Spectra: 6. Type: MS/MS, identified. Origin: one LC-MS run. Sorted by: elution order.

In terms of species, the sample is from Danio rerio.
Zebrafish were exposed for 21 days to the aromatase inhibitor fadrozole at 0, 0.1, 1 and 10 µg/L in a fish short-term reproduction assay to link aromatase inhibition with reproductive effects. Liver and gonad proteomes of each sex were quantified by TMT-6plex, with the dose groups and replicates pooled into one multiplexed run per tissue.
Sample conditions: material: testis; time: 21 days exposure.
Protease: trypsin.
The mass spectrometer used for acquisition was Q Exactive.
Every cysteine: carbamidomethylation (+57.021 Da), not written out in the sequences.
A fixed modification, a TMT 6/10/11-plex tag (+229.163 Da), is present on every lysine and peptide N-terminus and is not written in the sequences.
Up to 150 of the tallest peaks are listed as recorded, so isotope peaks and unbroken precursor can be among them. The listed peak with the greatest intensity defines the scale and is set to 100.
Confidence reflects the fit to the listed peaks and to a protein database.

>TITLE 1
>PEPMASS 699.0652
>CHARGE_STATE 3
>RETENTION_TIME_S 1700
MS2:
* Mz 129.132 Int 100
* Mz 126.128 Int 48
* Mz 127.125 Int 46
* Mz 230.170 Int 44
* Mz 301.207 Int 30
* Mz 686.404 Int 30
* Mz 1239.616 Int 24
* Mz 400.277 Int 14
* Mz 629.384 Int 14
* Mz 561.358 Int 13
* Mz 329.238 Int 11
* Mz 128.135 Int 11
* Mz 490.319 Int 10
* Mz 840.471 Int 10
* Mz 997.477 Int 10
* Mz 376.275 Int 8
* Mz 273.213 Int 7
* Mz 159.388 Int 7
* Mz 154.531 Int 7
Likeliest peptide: VTAQGPGLEPAGNIANK, probability 90%
Interpreted peaks: [(126.128, "reporter ion"), (127.125, "reporter ion"), (128.135, "reporter ion"), (129.132, "reporter ion"), (230.170, "intact tag"), (329.238, "b1"), (376.275, "y1"), (490.319, "y2"), (561.358, "y3"), (629.384, "b4"), (686.404, "b5"), (840.471, "b7")]

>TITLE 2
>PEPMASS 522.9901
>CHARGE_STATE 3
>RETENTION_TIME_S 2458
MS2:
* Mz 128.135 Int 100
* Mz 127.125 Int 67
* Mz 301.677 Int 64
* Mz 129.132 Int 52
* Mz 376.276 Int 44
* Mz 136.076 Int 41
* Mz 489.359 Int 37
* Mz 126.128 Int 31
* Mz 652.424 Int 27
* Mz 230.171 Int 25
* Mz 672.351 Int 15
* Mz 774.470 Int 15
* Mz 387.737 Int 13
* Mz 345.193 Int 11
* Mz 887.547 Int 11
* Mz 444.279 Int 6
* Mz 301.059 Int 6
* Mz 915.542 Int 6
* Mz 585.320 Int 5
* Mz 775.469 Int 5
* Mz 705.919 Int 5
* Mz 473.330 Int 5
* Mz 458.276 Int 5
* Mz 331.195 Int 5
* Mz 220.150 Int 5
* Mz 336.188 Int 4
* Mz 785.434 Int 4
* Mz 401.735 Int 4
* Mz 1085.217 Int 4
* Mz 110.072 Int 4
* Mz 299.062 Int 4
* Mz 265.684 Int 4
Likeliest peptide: RTDSLLYLK, probability 99%
Interpreted peaks: [(126.128, "reporter ion"), (127.125, "reporter ion"), (128.135, "reporter ion"), (129.132, "reporter ion"), (136.076, "imm(Y)"), (230.171, "intact tag"), (301.677, "b3++"), (336.188, "b4-H2O++"), (345.193, "b4++"), (376.276, "y1"), (401.735, "b5++"), (458.276, "b6++"), (489.359, "y2"), (585.320, "b3-NH3"), (652.424, "y3"), (672.351, "b4-NH3"), (785.434, "b5-NH3"), (887.547, "a6"), (915.542, "b6")]

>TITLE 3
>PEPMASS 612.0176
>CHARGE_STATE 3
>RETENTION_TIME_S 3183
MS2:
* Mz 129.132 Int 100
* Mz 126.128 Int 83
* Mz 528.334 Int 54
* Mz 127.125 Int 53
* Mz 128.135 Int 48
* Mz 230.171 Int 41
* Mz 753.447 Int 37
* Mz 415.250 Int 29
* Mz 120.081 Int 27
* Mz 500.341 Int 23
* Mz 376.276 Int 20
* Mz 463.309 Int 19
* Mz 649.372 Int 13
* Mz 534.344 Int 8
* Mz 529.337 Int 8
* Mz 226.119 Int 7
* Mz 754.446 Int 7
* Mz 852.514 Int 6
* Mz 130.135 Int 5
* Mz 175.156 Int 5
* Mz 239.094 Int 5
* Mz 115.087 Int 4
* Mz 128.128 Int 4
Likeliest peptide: ANIPQVFSVDASK, probability 99%
Interpreted peaks: [(120.081, "imm(F)"), (126.128, "reporter ion"), (127.125, "reporter ion"), (128.128, "reporter ion"), (128.135, "reporter ion"), (129.132, "reporter ion"), (130.135, "reporter ion"), (226.119, "internal-PQ"), (230.171, "intact tag"), (376.276, "y1"), (415.250, "b2"), (463.309, "y2"), (500.341, "a3"), (528.334, "b3"), (529.337, "b3 M+1"), (534.344, "y3"), (649.372, "y4"), (753.447, "b5"), (754.446, "b5 M+1"), (852.514, "b6")]

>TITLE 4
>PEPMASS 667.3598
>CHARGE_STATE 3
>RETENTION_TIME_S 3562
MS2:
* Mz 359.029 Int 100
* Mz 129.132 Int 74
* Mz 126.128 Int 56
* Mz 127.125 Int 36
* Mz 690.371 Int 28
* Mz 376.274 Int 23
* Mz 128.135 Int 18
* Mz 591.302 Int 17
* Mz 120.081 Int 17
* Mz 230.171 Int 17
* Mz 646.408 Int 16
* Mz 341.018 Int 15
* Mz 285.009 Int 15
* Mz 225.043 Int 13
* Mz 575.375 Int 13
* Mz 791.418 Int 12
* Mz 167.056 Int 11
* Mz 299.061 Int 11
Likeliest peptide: TEMVTISDTFAAQK, probability 90%
Interpreted peaks: [(120.081, "imm(F)"), (126.128, "reporter ion"), (127.125, "reporter ion"), (128.135, "reporter ion"), (129.132, "reporter ion"), (230.171, "intact tag"), (376.274, "y1"), (575.375, "y3"), (591.302, "b3"), (646.408, "y4"), (690.371, "b4"), (791.418, "b5")]

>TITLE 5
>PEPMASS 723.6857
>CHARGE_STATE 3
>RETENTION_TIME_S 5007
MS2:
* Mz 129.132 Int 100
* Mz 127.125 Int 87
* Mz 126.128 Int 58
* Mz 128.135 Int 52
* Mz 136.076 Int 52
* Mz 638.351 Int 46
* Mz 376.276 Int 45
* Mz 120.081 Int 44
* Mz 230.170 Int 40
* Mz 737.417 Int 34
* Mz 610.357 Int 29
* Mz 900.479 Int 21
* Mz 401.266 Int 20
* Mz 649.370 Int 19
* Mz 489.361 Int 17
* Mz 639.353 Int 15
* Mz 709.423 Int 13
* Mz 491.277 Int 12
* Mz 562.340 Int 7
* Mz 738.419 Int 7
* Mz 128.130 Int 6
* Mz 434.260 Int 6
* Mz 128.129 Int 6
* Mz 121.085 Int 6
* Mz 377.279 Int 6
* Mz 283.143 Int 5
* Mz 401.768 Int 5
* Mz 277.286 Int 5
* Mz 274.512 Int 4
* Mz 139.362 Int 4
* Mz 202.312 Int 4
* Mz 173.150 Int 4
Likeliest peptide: GFGFVYFEDNDSADK, probability 99%
Interpreted peaks: [(120.081, "imm(F)"), (121.085, "imm(F) M+1"), (126.128, "reporter ion"), (127.125, "reporter ion"), (128.129, "reporter ion"), (128.130, "reporter ion"), (128.135, "reporter ion"), (129.132, "reporter ion"), (136.076, "imm(Y)"), (230.170, "intact tag"), (376.276, "y1"), (377.279, "y1 M+1"), (434.260, "b2"), (491.277, "b3"), (562.340, "y3"), (610.357, "a4"), (638.351, "b4"), (639.353, "b4 M+1"), (649.370, "y4"), (709.423, "a5"), (737.417, "b5"), (738.419, "b5 M+1"), (900.479, "b6")]

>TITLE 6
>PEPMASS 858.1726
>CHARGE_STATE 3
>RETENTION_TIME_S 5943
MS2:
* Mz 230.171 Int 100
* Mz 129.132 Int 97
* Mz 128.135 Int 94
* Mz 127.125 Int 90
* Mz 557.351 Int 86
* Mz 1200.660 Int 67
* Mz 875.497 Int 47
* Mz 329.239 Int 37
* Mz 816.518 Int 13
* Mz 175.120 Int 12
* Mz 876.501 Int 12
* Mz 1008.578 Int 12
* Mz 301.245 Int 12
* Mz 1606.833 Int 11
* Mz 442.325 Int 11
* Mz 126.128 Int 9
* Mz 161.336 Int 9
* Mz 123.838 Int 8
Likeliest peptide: VIDPFTIKPLDASTIVASAR, probability 90%
Interpreted peaks: [(126.128, "reporter ion"), (127.125, "reporter ion"), (128.135, "reporter ion"), (129.132, "reporter ion"), (175.120, "y1"), (230.171, "intact tag"), (301.245, "a1"), (329.239, "b1"), (442.325, "b2"), (557.351, "b3"), (816.518, "internal-PFTIK"), (875.497, "y9"), (876.501, "y9 M+1"), (1200.660, "y12")]